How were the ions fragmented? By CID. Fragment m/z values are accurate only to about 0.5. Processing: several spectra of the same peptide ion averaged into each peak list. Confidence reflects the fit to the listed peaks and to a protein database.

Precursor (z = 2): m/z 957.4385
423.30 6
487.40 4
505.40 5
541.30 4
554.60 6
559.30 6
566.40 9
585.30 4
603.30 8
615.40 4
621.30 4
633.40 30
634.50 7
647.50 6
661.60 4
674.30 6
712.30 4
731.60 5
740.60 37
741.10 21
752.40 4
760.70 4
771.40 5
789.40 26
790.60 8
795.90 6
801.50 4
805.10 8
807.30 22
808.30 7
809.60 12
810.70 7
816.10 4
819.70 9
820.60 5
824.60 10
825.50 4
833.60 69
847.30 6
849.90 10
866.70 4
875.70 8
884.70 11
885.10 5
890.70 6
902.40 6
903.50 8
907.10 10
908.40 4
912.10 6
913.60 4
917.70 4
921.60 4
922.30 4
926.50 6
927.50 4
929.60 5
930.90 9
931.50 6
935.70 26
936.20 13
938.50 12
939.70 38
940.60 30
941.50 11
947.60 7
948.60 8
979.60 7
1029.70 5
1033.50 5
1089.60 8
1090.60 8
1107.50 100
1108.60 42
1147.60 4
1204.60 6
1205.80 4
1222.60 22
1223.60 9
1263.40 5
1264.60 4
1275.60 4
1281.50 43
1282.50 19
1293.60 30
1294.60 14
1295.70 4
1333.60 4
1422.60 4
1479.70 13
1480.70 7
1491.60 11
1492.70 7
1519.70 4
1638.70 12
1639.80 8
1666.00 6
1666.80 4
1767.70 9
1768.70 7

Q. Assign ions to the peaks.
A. 423.30 (y3) | 603.30 (b6-H2O) | 615.40 (y5-H2O) | 621.30 (b6) | 633.40 (y5) | 634.50 (y5 iso1) | 674.30 (b7-H2O) | 740.60 (y13^2+) | 771.40 (y6-H2O) | 789.40 (y6) | 790.60 (y6 iso1) | 805.10 (y14^2+) | 807.30 (b8) | 808.30 (b8 iso1) | 824.60 (y15-H2O^2+) | 833.60 (y15^2+) | 907.10 (y16^2+) | 929.60 (y8-H2O) | 947.60 (y8) | 1089.60 (y9-H2O) | 1107.50 (y9) | 1108.60 (y9 iso1) | 1204.60 (y10-H2O) | 1222.60 (y10) | 1223.60 (y10 iso1) | 1263.40 (b12-H2O) | 1275.60 (y11-H2O) | 1281.50 (b12) | 1282.50 (b12 iso1) | 1293.60 (y11) | 1294.60 (y11 iso1) | 1422.60 (y12) | 1479.70 (y13) | 1480.70 (y13 iso1) | 1491.60 (b14) | 1492.70 (b14 iso1) | 1638.70 (b15) | 1639.80 (b15 iso1) | 1767.70 (b16) | 1768.70 (b16 iso1)

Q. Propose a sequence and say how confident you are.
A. TFGEGEADC[+57.0215]GTRPLFEK
ID confidence: 99%

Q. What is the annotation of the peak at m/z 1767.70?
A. For m/z 1767.70, the assignment is b16: the first 16 residues (TFGEGEADCGTRPLFE), charge 1+.

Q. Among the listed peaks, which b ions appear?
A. b6, b8, b12, b14, b15 and b16.

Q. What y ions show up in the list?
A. y3, y5, y6, y8, y9, y10, y11, y12, y13, y14, y15 and y16.

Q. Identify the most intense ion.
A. At m/z 1107.50 the ion is y9, which denotes the last 9 residues (CGTRPLFEK), charge 1+.